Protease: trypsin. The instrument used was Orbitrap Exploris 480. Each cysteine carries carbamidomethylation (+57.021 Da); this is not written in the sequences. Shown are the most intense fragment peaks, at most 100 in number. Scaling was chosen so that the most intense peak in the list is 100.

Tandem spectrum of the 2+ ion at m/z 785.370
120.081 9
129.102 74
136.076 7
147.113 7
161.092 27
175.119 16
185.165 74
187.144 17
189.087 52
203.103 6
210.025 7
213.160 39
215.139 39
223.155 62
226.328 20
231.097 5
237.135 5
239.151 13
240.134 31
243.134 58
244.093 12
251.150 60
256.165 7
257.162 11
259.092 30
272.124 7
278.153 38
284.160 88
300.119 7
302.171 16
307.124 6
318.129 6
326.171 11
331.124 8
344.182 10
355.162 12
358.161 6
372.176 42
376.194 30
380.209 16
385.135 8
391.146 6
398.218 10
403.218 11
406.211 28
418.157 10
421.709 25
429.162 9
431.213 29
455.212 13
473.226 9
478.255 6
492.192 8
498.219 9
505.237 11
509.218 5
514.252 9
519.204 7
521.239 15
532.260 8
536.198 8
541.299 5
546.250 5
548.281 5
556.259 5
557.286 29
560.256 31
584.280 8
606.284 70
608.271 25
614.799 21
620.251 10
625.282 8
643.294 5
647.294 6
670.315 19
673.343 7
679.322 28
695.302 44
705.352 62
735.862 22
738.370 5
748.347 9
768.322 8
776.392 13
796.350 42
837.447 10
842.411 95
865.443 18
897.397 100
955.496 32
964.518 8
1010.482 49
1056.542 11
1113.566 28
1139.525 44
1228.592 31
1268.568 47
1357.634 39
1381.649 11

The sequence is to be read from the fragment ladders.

Precursor m/z 785.370 at 2+ works out to 1568.725 Da neutral mass.

y ladder, read from the C-terminal end, beginning with water plus a proton (19.018):
y2 278.153: +259.135 = perhaps K + M (order unknown)
y3 406.211: +128.058 = Q
y4 521.239: +115.028 = possibly D
y5 608.271: +87.032 = S
y6 695.302: +87.031 = S
y7 796.350: +101.048 = T
y8 897.397: +101.047 = T
y9 1010.482: +113.085 = L/I
y10 1139.525: +129.043 = E
y11 1268.568: +129.043 = E
y12 1381.649: +113.081 = L/I
Last y -> MH+ (whole peptide): 188.08 = perhaps S + T (order unknown)

b fragments, read from the N-terminus, starting with one proton (1.007):
b2 189.087: +188.080 = perhaps G + M, or S + T (order unknown)
b3 302.171: +113.084 = L/I
b4 431.213: +129.042 = E
b5 560.256: +129.043 = E
b6 673.343: +113.087 = L/I

Sequence with mass gaps: (188.080 Da)LEELTTSS(115.028 Da)Q(259.135 Da). Each L may be isoleucine.

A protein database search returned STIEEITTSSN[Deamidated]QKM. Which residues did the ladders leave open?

The gap of 188.080 is ST, calculated 188.080.
The gap of 115.028 is N[Deamidated], calculated 115.027.
The gap of 259.135 is KM, calculated 259.135.
Peptide mass: 1568.724 Da (calculated).

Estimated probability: 0.98
Peaks accounted for:
ion	m/z
y8	897.397
b3-H2O	284.160
b2	189.087
y9	1010.482
y11	1268.568
y6	695.302
y10	1139.525
y7	796.350
internal-IEE	372.176
y2	278.153
b5	560.256
b4	431.213
y3	406.211
a2	161.092
y5	608.271
b3	302.171
y4	521.239
internal-TIE-H2O	326.171
y12	1381.649
a4	403.218
internal-SSN[Deamidated]Q	418.157
internal-TIE	344.182
internal-TIEE	473.226
internal-SN[Deamidated]Q	331.124
a5	532.260
b6	673.343
internal-TSSN[Deamidated]	391.146